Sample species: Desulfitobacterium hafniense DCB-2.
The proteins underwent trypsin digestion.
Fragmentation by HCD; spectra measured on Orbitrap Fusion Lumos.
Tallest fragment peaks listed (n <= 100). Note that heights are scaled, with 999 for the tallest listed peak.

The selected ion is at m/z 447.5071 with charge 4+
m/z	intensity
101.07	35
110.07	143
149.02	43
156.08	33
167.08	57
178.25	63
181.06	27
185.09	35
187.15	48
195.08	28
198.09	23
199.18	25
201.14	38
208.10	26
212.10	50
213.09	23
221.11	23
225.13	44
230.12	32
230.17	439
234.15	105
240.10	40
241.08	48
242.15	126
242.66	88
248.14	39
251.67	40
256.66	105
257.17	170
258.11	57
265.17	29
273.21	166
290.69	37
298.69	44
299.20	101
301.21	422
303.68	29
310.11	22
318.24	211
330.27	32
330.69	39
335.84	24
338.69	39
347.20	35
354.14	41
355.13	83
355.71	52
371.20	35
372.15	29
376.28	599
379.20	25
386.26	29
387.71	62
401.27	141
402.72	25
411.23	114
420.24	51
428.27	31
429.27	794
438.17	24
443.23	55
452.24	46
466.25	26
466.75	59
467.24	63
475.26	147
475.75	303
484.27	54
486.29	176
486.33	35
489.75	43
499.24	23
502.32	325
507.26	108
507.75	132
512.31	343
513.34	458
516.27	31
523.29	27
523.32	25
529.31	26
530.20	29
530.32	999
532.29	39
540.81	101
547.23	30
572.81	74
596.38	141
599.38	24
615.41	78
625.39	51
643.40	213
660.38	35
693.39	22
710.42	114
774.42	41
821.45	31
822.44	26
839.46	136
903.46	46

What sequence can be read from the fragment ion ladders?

The 4+ precursor ion, m/z 447.5071, has neutral mass 1785.999 Da.

y series (read from the C-terminus; start 19.018, water plus a proton):
y1 376.28: +357.26 = K(+229.16)
y2 513.34: +137.06 = H
y3 660.38: +147.04 = M(+15.99)
y4 774.42: +114.04 = N
y5 903.46: +129.04 = E
Gap from the last y ion to MH+: 883.55 = a stretch that the mass alone does not identify

Beginning at a proton (1.007), read the b ions from the N-terminus:
b1 301.21: +300.20 = A with the terminal +229.16
b2 429.27: +128.06 = Q
b3 530.32: +101.05 = T
b4 643.40: +113.08 = L/I

Across the two ladders, b 643.40 to the complement of y 903.46: 241.15 = possibly L/I + Q (order not shown)

Combined: [TMT6plex]-AQTL[241.15 Da]ENM[Oxidation]HK[TMT6plex]. These steps give only the mass of each gap. Read L as L or I.

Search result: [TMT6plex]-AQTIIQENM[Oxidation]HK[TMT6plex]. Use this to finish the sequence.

IQ accounts for the 241.15 gap (calc. 241.143).
The whole peptide comes to 1785.981 Da, against 1785.999 measured.

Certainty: firm
Peak identities: imm. Q (101.07), imm. H (110.07), internal-QT-H2O (212.10), internal-QT (230.12), tag ion (230.17), internal-QE-H2O (240.10), internal-IQ (242.15), y2(2+) (257.17), internal-QE (258.11), a1 (273.21), y3-CH4SO(2+) (298.69), b1 (301.21), y3(2+) (330.69), internal-QEN-H2O (354.14), y4-CH4SO(2+) (355.71), internal-IQE (371.20), internal-QEN (372.15), y1 (376.28), y4-NH3(2+) (379.20), y4(2+) (387.71), a2 (401.27), y5-CH4SO(2+) (420.24), b2 (429.27), y5-H2O(2+) (443.23), y5(2+) (452.24), y6-CH4SO(2+) (484.27), a3 (502.32), y6-H2O(2+) (507.26), y6-NH3(2+) (507.75), b3-H2O (512.31), y2 (513.34), y6(2+) (516.27), b3 (530.32), y7-CH4SO(2+) (540.81), y7(2+) (572.81), y3-CH4SO (596.38), a4 (615.41), b4-H2O (625.39), b4 (643.40), y3 (660.38), y4-CH4SO (710.42), y4 (774.42), y5-CH4SO (839.46), y5 (903.46)